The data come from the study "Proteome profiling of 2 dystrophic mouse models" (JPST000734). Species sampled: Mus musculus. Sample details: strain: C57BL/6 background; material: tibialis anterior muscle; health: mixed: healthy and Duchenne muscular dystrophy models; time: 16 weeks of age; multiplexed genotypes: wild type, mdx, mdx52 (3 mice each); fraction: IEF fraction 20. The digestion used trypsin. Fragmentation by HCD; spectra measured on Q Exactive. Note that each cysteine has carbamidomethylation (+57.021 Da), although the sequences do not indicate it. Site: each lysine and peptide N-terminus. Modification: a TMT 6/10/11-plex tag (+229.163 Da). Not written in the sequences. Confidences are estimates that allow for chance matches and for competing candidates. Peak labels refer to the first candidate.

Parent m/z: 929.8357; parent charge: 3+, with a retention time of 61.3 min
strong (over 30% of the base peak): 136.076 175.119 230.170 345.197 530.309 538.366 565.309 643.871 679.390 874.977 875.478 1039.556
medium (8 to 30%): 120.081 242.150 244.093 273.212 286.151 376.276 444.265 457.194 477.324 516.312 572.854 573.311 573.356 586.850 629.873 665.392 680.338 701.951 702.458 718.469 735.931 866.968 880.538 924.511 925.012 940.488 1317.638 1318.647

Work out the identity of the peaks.
120.081 immonium F
136.076 immonium Y
175.119 y1
230.170 intact tag
286.151 y2-NH3
345.197 b1
444.265 b2
530.309 b5++
565.309 y4
573.311 b3
586.850 b6++
643.871 b7++
679.390 b8++
680.338 y5
735.931 b9++
874.977 b11++
875.478 b11++ M+1
924.511 b12++
925.012 b12++ M+1
940.488 y7
1039.556 y8
1317.638 y10
1318.647 y10 M+1

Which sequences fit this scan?
DVEKELNALYDVFLDVYQR (confidence 99%)

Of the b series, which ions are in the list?
b1, b2, b3, b5, b6, b7, b8, b9, b11 and b12.

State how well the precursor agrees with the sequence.
With a calculated m/z of 929.8372, the error comes to -1.6 ppm.

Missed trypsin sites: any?
Total missed: 1 (after K4).

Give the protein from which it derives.
Deoxyribonuclease-1-like 1 (Dnase1l1, Q9D7J6), residues 169 to 187.